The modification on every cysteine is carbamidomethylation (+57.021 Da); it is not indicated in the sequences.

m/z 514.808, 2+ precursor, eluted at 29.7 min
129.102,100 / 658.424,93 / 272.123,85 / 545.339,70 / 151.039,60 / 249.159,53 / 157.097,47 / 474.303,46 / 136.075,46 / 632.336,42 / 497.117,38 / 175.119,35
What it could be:
#1 GVDVLALVSR [0.99]
Chemical formula: C45H81N13O14 | Order taken from the database: G1-V2, L7-S9
Peak labels: 129.102 a2; 658.424 y6; 272.123 b3; 545.339 y5; 157.097 b2; 474.303 y4; 175.119 y1

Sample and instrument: Experimental condition: material: biological traces on historical clothing; extract: SDS-PAGE single band, trypsin digest. Peptides were generated by digestion with trypsin. Instrument | Orbitrap Astral.